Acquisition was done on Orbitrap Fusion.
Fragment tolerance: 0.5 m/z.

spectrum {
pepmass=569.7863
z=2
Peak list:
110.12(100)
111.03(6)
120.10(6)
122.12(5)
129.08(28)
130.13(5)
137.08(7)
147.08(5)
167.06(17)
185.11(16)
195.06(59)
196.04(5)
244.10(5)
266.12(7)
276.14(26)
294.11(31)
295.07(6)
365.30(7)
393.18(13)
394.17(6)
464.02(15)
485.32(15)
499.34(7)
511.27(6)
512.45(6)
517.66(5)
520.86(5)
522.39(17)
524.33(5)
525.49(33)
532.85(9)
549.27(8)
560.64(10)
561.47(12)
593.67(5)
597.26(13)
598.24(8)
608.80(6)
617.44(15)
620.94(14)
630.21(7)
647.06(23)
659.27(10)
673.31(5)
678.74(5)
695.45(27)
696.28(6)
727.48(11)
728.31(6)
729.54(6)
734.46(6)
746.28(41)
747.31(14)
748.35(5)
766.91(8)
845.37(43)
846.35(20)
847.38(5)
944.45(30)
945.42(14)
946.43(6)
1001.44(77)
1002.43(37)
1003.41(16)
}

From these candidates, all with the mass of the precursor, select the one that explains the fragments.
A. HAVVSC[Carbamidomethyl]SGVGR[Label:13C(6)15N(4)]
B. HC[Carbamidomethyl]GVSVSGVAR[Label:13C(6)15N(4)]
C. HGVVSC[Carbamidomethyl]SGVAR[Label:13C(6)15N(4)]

It's C: HGVVSC[Carbamidomethyl]SGVAR[Label:13C(6)15N(4)]. The matched b and y ions number 3 for A, 6 for B and 11 for C.

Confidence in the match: high
Fragment matches:
m/z 167.06: a2 or y1-H2O
m/z 185.11: y1
m/z 195.06: b2
m/z 266.12: a3
m/z 276.14: b3-H2O
m/z 294.11: b3
m/z 393.18: b4
m/z 499.34: y5
m/z 560.64: precursor-H2O(2+)
m/z 659.27: y6
m/z 746.28: y7
m/z 747.31: y7 iso1
m/z 845.37: y8
m/z 846.35: y8 iso1
m/z 944.45: y9
m/z 945.42: y9 iso1
m/z 1001.44: y10
m/z 1002.43: y10 iso1